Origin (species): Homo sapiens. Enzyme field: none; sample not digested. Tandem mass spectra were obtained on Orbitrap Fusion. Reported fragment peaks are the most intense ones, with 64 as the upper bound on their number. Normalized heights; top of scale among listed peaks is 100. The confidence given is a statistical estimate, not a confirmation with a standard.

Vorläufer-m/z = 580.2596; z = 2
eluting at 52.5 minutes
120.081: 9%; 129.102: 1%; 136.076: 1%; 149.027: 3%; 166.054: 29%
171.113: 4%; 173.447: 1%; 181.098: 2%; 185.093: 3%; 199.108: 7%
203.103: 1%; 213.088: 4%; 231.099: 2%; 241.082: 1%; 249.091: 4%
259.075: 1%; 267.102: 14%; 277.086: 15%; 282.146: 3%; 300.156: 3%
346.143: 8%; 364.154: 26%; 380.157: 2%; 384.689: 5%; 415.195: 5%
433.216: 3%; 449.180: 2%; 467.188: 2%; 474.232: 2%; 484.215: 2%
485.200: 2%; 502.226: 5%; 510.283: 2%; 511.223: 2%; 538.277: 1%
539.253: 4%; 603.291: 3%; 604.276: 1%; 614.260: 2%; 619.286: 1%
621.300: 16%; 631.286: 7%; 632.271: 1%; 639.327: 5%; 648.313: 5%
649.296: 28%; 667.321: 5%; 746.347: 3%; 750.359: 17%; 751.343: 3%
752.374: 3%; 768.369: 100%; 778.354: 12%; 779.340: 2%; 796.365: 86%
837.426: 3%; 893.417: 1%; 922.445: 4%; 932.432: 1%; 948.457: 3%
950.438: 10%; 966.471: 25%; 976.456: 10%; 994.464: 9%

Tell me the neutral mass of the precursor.
The calculation (m/z − 1.00728) × 2 returns 1158.505 Da.

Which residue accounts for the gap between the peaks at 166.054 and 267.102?
The residue mass of threonine (T) is 101.048, which matches the gap of 101.048.

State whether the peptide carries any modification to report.
Yes, specifically oxidation on M9.

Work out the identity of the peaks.
166.054: y(1)+ +M[Oxidation]
267.102: y(2)+ +T
364.154: y(3)+ +P
511.223: y(4)+ +F
415.195: b(3)+ +EER
502.226: b(4)+ +S
649.296: b(5)+ +F
796.365: b(6)+ +F
893.417: b(7)+ +P
994.464: b(8)+ +T
203.103: y(2)-CH4SO+
249.091: y(2)-H2O+
300.156: y(3)-CH4SO+
346.143: y(3)-H2O+
837.426: y(7)-CH4SO+
241.082: b(2)-H2O+
484.215: b(4)-H2O+
485.200: b(4)-NH3+
631.286: b(5)-H2O+
632.271: b(5)-NH3+
778.354: b(6)-H2O+
779.340: b(6)-NH3+
976.456: b(8)-H2O+
231.099: a(2)+
474.232: a(4)+
621.300: a(5)+
768.369: a(6)+
966.471: a(8)+
171.113: internal-PT-CO
181.098: internal-PT-H2O
199.108: internal-PT
538.277: internal-RSFF
120.081: F immonium

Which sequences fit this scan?
EERSFFPTM[Oxidation] - firm, 99%

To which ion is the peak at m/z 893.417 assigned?
That peak, m/z 893.417, is b(7)+: the first 7 residues (EERSFFP), charge 1+.

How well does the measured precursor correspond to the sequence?
Computed m/z 580.2581, giving +2.7 ppm error.

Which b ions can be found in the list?
b3, b4, b5, b6, b7 and b8.

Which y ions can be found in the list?
y1, y2, y3 and y4.